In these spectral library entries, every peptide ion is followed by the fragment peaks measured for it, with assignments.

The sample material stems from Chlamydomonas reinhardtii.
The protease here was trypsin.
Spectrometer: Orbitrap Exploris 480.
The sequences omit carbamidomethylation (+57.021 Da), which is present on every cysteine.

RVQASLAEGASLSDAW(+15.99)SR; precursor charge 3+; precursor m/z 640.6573
158.093	8	y1-NH3+
169.061	5	internal EG-H2O
173.129	23	internal SL-CO
175.088	5	?
175.120	33	y1+
178.054	5	?
183.114	5	internal SL-H2O
185.072	5	?
185.166	8	?
186.088	5	?
187.072	6	internal EG
198.088	7	?
201.088	12	internal AE
201.124	35	internal SL
204.135	5	?
210.026	6	?
212.104	5	?
214.119	5	?
223.611	15	y3-H2O++
229.119	8	?
240.135	4	?
249.110	5	?
254.150	6	?
258.110	7	internal AEG
258.125	9	?
262.152	8	y2+
262.651	8	b5-H2O++
272.105	6	?
275.115	8	?
319.696	7	?
327.131	6	?
342.131	6	?
363.717	13	b7++
377.168	7	?
378.151	4	?
384.236	6	b3+
398.171	4	?
428.206	4	?
428.240	11	b8++
429.188	7	?
446.215	78	y3-H2O+
447.746	5	b9-H2O++
455.274	6	b4+
456.749	19	b9++
460.219	7	y8-H2O++
461.247	16	?
464.225	7	y3+
492.269	5	b10++
517.251	8	y4-H2O+
524.296	13	b5-H2O+
526.777	9	b11-H2O++
528.282	5	?
535.263	49	y4+
542.304	24	b5+
560.317	16	?
574.217	6	?
586.829	6	?
604.839	16	?
622.853	6	?
627.395	10	a6+
632.282	5	y5-H2O+
634.991	4	?
637.378	6	b6-H2O+
650.291	23	y5+
650.354	5	?
655.389	58	b6+
691.355	14	?
695.386	10	?
698.435	13	a7+
709.309	11	?
719.313	12	y6-H2O+
726.427	61	b7+
737.322	100	y6+
737.406	7	?
743.813	5	?
778.391	28	?
809.360	5	?
810.352	8	?
827.478	10	a8+
850.407	33	y7+
855.470	41	b8+
912.490	45	b9+
919.429	8	y8-H2O+
923.440	6	?
937.437	49	y8+
955.535	14	a10+
980.459	8	?
983.531	25	b10+
1008.477	11	y9+
1042.565	8	a11+
1047.488	6	y10-H2O+
1050.497	6	?
1051.504	10	?
1052.550	33	b11-H2O+
1065.495	19	y10+
1070.554	25	b11+
1176.538	6	y11-H2O+
1194.544	7	y11+
1385.708	5	b14+
1473.762	5	?
Reliability: probable, 90%

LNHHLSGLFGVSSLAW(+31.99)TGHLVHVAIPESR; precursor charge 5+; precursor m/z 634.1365
227.103	7	internal PE
228.135	10	b2+
244.130	8	internal GVS
244.628	9	y4++
249.111	10	?
262.151	48	y2+
270.146	14	?
275.114	36	?
304.166	7	internal FGV
308.172	11	b5++
315.204	7	?
351.688	7	b6++
365.194	9	b3+
380.199	17	b7++
390.142	13	?
422.744	52	?
436.741	47	b8++
454.752	13	y8++
471.221	9	y4-NH3+
474.263	6	?
481.251	67	?
488.247	100	y4+
496.280	15	?
501.174	7	?
502.251	19	b4+
508.292	9	?
510.276	14	b9++
510.739	7	?
519.184	80	?
530.785	11	?
532.272	9	?
538.786	43	b10++
553.352	7	?
568.967	11	y15+++
574.321	10	?
585.243	7	?
588.321	14	b11++
599.899	14	?
601.335	30	y5+
606.664	13	y16+++
611.305	7	?
615.336	17	b5+
618.253	7	?
622.831	17	b12-H2O++
629.360	10	y11++
645.349	7	?
647.299	11	?
650.224	31	?
657.341	7	?
657.869	7	y12++
658.372	10	y12++ iso1
660.840	8	?
664.684	24	y18+++
670.412	8	?
672.369	71	y6+
675.357	8	b13++
696.358	9	?
698.331	10	?
702.373	7	b6+
708.391	20	y13++
723.298	9	?
730.806	11	?
731.293	9	?
741.383	9	b7-H2O+
749.290	22	?
759.392	38	b7+
771.440	39	y7+
787.400	8	?
797.400	8	?
808.918	17	y14-NH3++
815.388	17	?
817.428	31	y14++
837.461	6	?
842.958	8	?
843.457	21	?
844.478	15	a8+
852.946	74	y15++
855.458	7	?
864.434	7	?
872.380	7	?
872.477	51	b8+
900.002	7	?
908.496	39	y8+
913.478	8	?
931.482	16	?
934.459	6	?
943.486	27	?
946.470	8	b18-H2O++
953.005	13	y17++
953.514	17	y17++ iso1
961.495	99	?
996.518	22	y18++
1007.565	31	y9+
1019.547	8	b9+
1020.479	14	?
1061.573	9	?
1076.566	28	b10+
1084.554	10	?
1120.645	14	y10+
1217.659	8	?
Reliability: probable, 90%